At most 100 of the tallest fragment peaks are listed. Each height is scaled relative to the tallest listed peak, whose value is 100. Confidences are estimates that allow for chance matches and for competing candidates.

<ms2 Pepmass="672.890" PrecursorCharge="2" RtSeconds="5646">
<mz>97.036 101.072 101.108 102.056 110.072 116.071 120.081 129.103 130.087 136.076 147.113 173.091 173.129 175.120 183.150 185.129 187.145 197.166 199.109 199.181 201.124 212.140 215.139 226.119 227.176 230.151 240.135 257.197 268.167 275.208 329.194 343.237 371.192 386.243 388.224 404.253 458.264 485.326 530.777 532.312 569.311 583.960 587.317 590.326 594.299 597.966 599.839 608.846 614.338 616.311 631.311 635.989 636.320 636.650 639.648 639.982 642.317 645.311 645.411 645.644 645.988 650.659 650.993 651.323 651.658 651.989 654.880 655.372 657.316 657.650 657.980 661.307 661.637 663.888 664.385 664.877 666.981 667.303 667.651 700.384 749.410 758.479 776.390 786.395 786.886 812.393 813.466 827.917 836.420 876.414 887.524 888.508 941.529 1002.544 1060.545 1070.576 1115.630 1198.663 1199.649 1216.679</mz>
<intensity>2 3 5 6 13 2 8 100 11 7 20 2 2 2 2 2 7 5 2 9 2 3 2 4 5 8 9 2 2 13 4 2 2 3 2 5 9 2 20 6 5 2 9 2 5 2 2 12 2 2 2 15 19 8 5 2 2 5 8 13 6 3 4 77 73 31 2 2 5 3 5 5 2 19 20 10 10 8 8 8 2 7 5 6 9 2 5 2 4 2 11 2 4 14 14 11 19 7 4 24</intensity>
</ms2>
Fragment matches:
m/z 147.11: y1
m/z 275.21: y2
m/z 404.25: y3
m/z 532.31: y4
m/z 758.48: y6
m/z 887.52: y7
m/z 1002.54: y8
m/z 1115.63: y9
m/z 1216.68: y10
m/z 608.85: y10 2+
m/z 230.15: b2
m/z 343.24: b3
m/z 458.26: b4
m/z 700.38: b6
m/z 813.47: b7
m/z 941.53: b8
m/z 1070.58: b9
m/z 1198.66: b10
m/z 599.84: b10 2+
m/z 129.10: y1-H2O
m/z 130.09: y1-NH3
m/z 257.20: y2-H2O
m/z 386.24: y3-H2O
m/z 1199.65: y10-NH3
m/z 212.14: b2-H2O
m/z 101.11: a1
m/z 663.89: parent-H2O 2+
m/z 664.39: parent-NH3 2+
m/z 371.19: internal LQE
m/z 101.07: Q immonium
m/z 102.06: E immonium
Call: KTLDEILQEKK
Reliability: secure
Mods: none; Intensity explained: 41%; Cleavages seen: 10 of 10

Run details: In terms of species, the sample is from Homo sapiens. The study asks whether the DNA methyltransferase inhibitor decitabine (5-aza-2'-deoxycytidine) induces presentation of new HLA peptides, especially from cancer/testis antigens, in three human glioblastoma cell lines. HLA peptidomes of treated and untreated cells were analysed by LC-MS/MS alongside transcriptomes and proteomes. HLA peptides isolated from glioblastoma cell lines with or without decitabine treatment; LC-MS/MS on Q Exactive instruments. Conditions of this sample: material: glioblastoma cell line cells. Fragmentation by HCD.